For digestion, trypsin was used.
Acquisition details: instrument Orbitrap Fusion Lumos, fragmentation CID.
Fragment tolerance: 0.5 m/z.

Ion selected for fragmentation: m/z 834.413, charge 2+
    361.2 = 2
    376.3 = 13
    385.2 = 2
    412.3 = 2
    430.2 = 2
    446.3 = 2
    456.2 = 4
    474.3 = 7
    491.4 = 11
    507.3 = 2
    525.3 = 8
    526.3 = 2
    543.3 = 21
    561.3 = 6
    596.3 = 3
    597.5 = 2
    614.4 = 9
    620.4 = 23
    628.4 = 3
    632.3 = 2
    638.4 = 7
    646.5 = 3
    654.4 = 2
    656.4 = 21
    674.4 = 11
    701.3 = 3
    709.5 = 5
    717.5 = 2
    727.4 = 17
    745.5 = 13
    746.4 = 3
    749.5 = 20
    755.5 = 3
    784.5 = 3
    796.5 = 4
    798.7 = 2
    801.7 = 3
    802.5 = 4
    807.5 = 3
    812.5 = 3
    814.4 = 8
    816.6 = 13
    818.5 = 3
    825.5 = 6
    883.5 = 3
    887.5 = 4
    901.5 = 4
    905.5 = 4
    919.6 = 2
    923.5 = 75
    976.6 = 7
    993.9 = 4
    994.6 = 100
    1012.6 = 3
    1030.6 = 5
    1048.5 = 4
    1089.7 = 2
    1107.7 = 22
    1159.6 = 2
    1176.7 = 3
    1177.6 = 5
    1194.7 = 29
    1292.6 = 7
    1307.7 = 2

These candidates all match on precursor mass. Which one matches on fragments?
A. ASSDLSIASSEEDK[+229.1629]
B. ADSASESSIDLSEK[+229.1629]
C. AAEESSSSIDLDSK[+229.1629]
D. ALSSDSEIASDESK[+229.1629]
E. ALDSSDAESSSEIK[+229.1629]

Selected: A, ASSDLSIASSEEDK[+229.1629]. Tally of matched b and y ions: 22 for A, 5 for B, 5 for C, 8 for D and 6 for E.

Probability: 99%
Marked peaks: {"361.2": "b4", "376.3": "y1", "456.2": "b5-H2O", "491.4": "y2", "543.3": "b6-H2O", "561.3": "b6", "620.4": "y3", "646.5": "a7", "654.4": "y10 2+", "656.4": "b7-H2O", "674.4": "b7", "727.4": "b8-H2O", "745.5": "b8", "746.4": "b8 13C", "749.5": "y4", "755.5": "y12 2+", "814.4": "b9-H2O", "818.5": "y5-H2O", "825.5": "parent-H2O 2+", "901.5": "b10-H2O", "905.5": "y6-H2O", "919.6": "b10", "923.5": "y6", "976.6": "y7-H2O", "994.6": "y7", "1030.6": "b11-H2O", "1048.5": "b11", "1089.7": "y8-H2O", "1107.7": "y8", "1159.6": "b12-H2O", "1176.7": "y9-H2O", "1177.6": "b12", "1194.7": "y9", "1292.6": "b13"}